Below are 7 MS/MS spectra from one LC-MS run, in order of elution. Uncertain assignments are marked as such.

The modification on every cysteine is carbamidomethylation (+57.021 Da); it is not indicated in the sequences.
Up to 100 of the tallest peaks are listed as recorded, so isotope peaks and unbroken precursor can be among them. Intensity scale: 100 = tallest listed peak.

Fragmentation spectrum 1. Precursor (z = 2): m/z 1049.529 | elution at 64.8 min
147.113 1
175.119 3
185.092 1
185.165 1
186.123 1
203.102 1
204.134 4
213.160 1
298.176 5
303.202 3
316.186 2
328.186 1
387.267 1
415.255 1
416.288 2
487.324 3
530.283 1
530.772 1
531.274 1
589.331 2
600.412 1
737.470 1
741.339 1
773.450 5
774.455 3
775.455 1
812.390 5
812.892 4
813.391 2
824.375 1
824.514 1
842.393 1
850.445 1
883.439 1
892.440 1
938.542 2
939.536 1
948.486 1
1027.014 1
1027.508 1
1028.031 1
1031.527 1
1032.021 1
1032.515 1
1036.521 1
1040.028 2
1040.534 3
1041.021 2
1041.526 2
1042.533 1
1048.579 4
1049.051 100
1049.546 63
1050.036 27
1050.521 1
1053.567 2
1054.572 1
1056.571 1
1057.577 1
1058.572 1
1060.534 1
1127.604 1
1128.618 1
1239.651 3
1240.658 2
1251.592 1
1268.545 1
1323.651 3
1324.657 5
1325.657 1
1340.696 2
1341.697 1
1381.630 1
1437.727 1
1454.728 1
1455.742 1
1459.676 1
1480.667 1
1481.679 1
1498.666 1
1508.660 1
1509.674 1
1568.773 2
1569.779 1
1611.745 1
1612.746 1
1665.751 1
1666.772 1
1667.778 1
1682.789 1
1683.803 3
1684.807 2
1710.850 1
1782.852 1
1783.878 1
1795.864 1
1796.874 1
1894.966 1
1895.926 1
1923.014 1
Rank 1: TTLVDNNTWN(+0.98)NSHIALVGK
Confidence in the match: 0.95
Explained intensity: 21%; Species: Homo sapiens; Measured neutral mass: 2097.043 Da
Assigned peaks: [(147.11, "y1"), (204.13, "y2"), (303.20, "y3"), (416.29, "y4"), (487.32, "y5"), (600.41, "y6"), (737.47, "y7"), (938.54, "y9"), (1053.57, "y10"), (1239.65, "y11"), (1340.70, "y12"), (1454.73, "y13"), (1568.77, "y14"), (1683.80, "y15"), (948.49, "y17++"), (203.10, "b2"), (316.19, "b3"), (415.26, "b4"), (530.28, "b5"), (1498.67, "b13"), (1611.75, "b14"), (1682.79, "b15"), (1795.86, "b16"), (186.12, "y2-H2O"), (1437.73, "y13-NH3"), (1666.77, "y15-NH3"), (883.44, "y16-NH3++"), (185.09, "b2-H2O"), (298.18, "b3-H2O"), (741.34, "b7-NH3"), (1665.75, "b15-NH3"), (1040.53, "parent-H2O++"), (1041.02, "parent-NH3++"), (185.17, "internal LV-CO"), (213.16, "internal LV"), (328.19, "internal LVD"), (1041.53, "parent-NH3++ 13C"), (1054.57, "y10 13C"), (1240.66, "y11 13C"), (1341.70, "y12 13C"), (1455.74, "y13 13C"), (1569.78, "y14 13C"), (1612.75, "b14 13C"), (1667.78, "y15-NH3 13C"), (1684.81, "y15 13C"), (1796.87, "b16 13C")]

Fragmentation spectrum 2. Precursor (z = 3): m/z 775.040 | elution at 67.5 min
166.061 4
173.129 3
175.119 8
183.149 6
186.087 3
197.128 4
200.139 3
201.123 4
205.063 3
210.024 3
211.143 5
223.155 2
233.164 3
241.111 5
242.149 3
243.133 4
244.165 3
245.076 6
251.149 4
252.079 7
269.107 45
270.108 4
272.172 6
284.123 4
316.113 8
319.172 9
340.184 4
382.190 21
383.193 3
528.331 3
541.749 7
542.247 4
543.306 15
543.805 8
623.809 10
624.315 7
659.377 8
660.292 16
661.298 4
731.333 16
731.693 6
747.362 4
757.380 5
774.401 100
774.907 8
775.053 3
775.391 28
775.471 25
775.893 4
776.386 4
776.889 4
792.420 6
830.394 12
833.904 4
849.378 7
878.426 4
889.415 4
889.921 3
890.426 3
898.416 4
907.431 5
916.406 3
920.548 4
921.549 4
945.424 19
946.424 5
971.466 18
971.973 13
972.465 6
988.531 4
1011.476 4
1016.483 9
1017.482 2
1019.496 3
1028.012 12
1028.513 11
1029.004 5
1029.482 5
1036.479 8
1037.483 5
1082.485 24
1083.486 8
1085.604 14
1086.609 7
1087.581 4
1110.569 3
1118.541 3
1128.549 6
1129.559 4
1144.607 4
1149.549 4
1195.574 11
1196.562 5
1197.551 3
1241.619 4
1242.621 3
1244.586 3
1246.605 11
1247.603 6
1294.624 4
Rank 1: MHIFQN(+0.98)GSLVIHDVAPEDSGR
Confidence in the match: 0.98
Explained intensity: 44%; Species: Homo sapiens; Measured neutral mass: 2322.098 Da
Assigned peaks: [(175.12, "y1"), (319.17, "y3"), (660.29, "y6"), (731.33, "y7"), (830.39, "y8"), (945.42, "y9"), (1082.49, "y10"), (541.75, "y10++"), (1195.57, "y11"), (1294.62, "y12"), (833.90, "y16++"), (971.47, "y18++"), (1028.01, "y19++"), (269.11, "b2"), (382.19, "b3"), (916.41, "b8"), (1029.48, "b9"), (1128.55, "b10"), (1241.62, "b11"), (747.36, "b13++"), (889.42, "y17-NH3++"), (1019.50, "y19-NH3++"), (1011.48, "b9-H2O"), (241.11, "a2"), (173.13, "internal SL-CO"), (201.12, "internal SL"), (223.16, "internal HI-CO"), (245.08, "internal ED"), (251.15, "internal HI"), (383.19, "internal DVAP"), (270.11, "b2 13C"), (542.25, "y10++ 13C"), (661.30, "y6 13C"), (889.92, "y17-NH3++ 13C"), (890.43, "y17-NH3++ 13C2"), (946.42, "y9 13C"), (971.97, "y18++ 13C"), (1028.51, "y19++ 13C"), (1083.49, "y10 13C"), (1129.56, "b10 13C"), (1242.62, "b11 13C")]

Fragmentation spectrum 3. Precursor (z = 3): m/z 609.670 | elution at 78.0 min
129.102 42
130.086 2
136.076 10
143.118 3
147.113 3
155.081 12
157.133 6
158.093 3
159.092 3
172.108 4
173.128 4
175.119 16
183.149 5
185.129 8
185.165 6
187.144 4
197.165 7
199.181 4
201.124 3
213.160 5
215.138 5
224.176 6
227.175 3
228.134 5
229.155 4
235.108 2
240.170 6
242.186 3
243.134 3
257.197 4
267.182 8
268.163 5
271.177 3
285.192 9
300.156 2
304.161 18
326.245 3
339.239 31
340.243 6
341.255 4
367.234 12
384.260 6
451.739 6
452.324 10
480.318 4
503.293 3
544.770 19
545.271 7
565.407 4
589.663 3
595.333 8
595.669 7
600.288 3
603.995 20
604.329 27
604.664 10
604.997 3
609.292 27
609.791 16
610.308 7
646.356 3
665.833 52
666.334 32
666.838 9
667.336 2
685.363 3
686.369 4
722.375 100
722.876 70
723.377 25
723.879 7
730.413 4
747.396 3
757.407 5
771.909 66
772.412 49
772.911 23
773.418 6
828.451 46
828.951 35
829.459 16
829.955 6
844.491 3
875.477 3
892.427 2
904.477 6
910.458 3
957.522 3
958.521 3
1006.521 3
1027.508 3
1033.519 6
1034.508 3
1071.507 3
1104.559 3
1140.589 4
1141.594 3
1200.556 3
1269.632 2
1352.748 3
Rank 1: (+43.01)-KLVILEGELERAEER
Confidence in the match: 0.99
Explained intensity: 70%; Species: Homo sapiens; Measured neutral mass: 1825.988 Da
Assigned peaks: [(175.12, "y1"), (304.16, "y2"), (451.74, "y7++"), (544.77, "y9++"), (665.83, "y11++"), (722.38, "y12++"), (771.91, "y13++"), (828.45, "y14++"), (172.11, "b1"), (285.19, "b2"), (384.26, "b3"), (158.09, "y1-NH3"), (1071.51, "y9-NH3"), (1200.56, "y10-NH3"), (600.29, "y10-H2O++"), (267.18, "b2-H2O"), (268.16, "b2-NH3"), (367.23, "b3-NH3"), (480.32, "b4-NH3"), (240.17, "b4-H2O++"), (257.20, "a2"), (604.00, "parent-NH3+++"), (185.17, "internal LV-CO"), (199.18, "internal IL-CO"), (213.16, "internal LV"), (215.14, "internal LE-CO"), (227.18, "internal IL"), (243.13, "internal LE"), (300.16, "internal LEG"), (326.25, "internal LVI"), (545.27, "y9++ 13C"), (604.33, "parent-NH3+++ 13C"), (604.66, "parent-NH3+++ 13C2"), (605.00, "parent-NH3+++ 13C3"), (666.33, "y11++ 13C"), (666.84, "y11++ 13C2"), (667.34, "y11++ 13C3"), (722.88, "y12++ 13C"), (723.38, "y12++ 13C2"), (723.88, "y12++ 13C3"), (772.41, "y13++ 13C"), (772.91, "y13++ 13C2"), (773.42, "y13++ 13C3"), (828.95, "y14++ 13C"), (829.46, "y14++ 13C2"), (829.96, "y14++ 13C3")]

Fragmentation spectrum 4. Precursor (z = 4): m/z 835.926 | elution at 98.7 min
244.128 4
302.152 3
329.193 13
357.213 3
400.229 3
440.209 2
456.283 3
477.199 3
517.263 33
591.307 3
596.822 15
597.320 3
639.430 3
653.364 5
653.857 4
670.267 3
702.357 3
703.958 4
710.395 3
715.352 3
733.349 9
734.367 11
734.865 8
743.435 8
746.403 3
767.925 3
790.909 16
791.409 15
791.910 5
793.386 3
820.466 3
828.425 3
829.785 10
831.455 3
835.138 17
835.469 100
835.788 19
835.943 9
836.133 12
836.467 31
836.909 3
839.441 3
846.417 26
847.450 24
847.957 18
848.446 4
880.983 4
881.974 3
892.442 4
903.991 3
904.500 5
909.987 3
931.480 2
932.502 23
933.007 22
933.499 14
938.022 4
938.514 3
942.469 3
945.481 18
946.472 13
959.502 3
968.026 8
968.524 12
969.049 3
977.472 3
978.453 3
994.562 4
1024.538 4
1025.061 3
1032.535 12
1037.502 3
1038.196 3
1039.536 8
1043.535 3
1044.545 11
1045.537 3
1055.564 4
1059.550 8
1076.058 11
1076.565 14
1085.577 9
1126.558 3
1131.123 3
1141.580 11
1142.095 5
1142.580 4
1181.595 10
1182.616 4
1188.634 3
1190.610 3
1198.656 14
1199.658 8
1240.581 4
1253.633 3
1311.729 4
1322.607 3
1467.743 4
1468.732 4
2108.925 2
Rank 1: NVPLSSGSGFIMSEAGLIITNAHVVSSNSAAPGR
Confidence in the match: 0.99
Explained intensity: 40%; Species: Homo sapiens; Measured neutral mass: 3339.675 Da
Assigned peaks: [(329.19, "y3"), (400.23, "y4"), (846.42, "y9"), (945.48, "y10"), (1044.55, "y11"), (1181.60, "y12"), (591.31, "y12++"), (1467.74, "y15"), (734.37, "y15++"), (790.91, "y16++"), (847.45, "y17++"), (903.99, "y18++"), (932.50, "y19++"), (968.03, "y20++"), (1032.54, "y21++"), (1076.06, "y22++"), (1141.58, "y23++"), (946.47, "b10"), (1059.55, "b11"), (1190.61, "b12"), (959.50, "y20-NH3++"), (734.87, "y15++ 13C"), (791.41, "y16++ 13C"), (791.91, "y16++ 13C2"), (847.96, "y17++ 13C"), (904.50, "y18++ 13C"), (933.01, "y19++ 13C"), (968.52, "y20++ 13C"), (1076.57, "y22++ 13C")]

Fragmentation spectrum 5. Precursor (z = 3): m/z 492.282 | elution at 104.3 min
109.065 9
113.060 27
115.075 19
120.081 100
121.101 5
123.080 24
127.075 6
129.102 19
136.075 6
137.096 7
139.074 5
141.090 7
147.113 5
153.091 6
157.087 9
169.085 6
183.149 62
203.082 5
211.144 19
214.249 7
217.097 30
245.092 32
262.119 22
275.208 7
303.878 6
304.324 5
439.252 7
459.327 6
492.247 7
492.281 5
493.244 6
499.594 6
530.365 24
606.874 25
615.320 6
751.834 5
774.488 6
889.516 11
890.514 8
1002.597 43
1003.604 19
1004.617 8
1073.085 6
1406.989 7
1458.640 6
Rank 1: FN(+0.98)PILDMLAALKK
Confidence in the match: 0.50
Other candidates: FNPILDMLAALKK via the M+1 peak [0.50]
Species: Homo sapiens; Measured neutral mass: 1473.824 Da
Assigned peaks, taking the likeliest candidate: [(147.11, "y1"), (275.21, "y2"), (459.33, "y4"), (530.37, "y5"), (774.49, "y7"), (889.52, "y8"), (1002.60, "y9"), (606.87, "y11++"), (129.10, "y1-H2O"), (245.09, "b2-H2O"), (492.28, "parent+++"), (183.15, "internal PI-CO"), (211.14, "internal PI"), (439.25, "internal N(+0.98)PIL"), (120.08, "immonium F"), (890.51, "y8 13C"), (1003.60, "y9 13C")]

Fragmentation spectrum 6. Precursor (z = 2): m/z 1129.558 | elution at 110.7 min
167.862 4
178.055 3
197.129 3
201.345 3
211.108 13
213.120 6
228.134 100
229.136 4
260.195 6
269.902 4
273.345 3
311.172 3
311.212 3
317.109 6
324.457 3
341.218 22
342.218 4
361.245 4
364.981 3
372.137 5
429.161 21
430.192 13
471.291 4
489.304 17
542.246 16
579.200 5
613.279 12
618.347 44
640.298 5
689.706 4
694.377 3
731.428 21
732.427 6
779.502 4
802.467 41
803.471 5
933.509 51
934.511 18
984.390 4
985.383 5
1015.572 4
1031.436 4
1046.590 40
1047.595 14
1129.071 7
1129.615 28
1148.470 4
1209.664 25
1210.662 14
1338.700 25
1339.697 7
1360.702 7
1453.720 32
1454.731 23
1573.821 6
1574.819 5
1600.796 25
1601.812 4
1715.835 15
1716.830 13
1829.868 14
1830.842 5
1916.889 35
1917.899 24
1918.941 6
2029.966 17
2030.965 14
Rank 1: VQLSNDFDEYIMAIEQTIK via the M+1 peak
Confidence in the match: 0.90
Explained intensity: 79%; Species: Homo sapiens; Measured neutral mass: 2257.101 Da (M+1 peak)
Assigned peaks: [(260.20, "y2"), (361.25, "y3"), (489.30, "y4"), (618.35, "y5"), (731.43, "y6"), (802.47, "y7"), (933.51, "y8"), (1046.59, "y9"), (1209.66, "y10"), (1338.70, "y11"), (1453.72, "y12"), (1600.80, "y13"), (1715.84, "y14"), (1829.87, "y15"), (1916.89, "y16"), (2029.97, "y17"), (228.13, "b2"), (341.22, "b3"), (471.29, "y4-H2O"), (211.11, "b2-NH3"), (640.30, "b6-NH3"), (1031.44, "b9-NH3"), (317.11, "internal SND"), (430.19, "internal LSND"), (229.14, "b2 13C"), (732.43, "y6 13C"), (803.47, "y7 13C"), (934.51, "y8 13C"), (1047.60, "y9 13C"), (1210.66, "y10 13C"), (1339.70, "y11 13C"), (1454.73, "y12 13C"), (1601.81, "y13 13C"), (1716.83, "y14 13C"), (1917.90, "y16 13C"), (2030.97, "y17 13C")]

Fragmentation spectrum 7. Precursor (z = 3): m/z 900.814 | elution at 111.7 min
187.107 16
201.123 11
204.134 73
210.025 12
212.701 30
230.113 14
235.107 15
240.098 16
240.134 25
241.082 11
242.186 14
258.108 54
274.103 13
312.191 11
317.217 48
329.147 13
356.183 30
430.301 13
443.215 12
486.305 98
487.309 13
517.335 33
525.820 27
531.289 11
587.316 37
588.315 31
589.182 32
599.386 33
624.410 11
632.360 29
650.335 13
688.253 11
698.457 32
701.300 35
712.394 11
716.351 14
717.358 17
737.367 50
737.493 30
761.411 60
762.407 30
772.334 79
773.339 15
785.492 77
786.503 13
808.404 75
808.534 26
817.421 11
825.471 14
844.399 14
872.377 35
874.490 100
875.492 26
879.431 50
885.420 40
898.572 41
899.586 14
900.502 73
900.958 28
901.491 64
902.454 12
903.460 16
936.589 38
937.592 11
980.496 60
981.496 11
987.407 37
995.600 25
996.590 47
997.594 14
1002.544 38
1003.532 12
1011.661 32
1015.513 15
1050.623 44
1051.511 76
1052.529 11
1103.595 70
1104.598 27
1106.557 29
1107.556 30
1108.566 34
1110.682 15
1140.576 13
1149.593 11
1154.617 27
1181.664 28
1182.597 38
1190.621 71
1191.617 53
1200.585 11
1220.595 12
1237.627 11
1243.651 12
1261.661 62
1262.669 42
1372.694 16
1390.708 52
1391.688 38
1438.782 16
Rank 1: KLPLTALAQNMQEASTQLEDSLLGK via the M+1 peak
Confidence in the match: 0.90
Explained intensity: 36%; Species: Homo sapiens; Measured neutral mass: 2699.420 Da (M+1 peak)
Assigned peaks: [(204.13, "y2"), (317.22, "y3"), (430.30, "y4"), (517.34, "y5"), (632.36, "y6"), (761.41, "y7"), (874.49, "y8"), (1002.54, "y9"), (1103.60, "y10"), (1190.62, "y11"), (1261.66, "y12"), (1390.71, "y13"), (242.19, "b2"), (624.41, "b6"), (737.49, "b7"), (808.53, "b8"), (936.59, "b9"), (1050.62, "b10"), (525.82, "b10++"), (1181.66, "b11"), (1438.78, "b13"), (187.11, "y2-NH3"), (1243.65, "y12-H2O"), (1372.69, "y13-H2O"), (312.19, "internal PLT"), (329.15, "internal QEA"), (875.49, "y8 13C"), (937.59, "b9 13C"), (1104.60, "y10 13C"), (1191.62, "y11 13C"), (1262.67, "y12 13C")]

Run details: The sample material stems from Homo sapiens. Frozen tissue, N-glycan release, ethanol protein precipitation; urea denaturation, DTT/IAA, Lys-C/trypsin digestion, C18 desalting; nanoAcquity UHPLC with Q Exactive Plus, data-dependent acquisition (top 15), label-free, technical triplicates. Sample details: material: lung tissue; clinical group: lung adenocarcinoma tumor; method: nanoLC-MS/MS, Q Exactive Plus, data-dependent, label-free. Enzymatic digestion was performed using trypsin. The fragments were produced by HCD.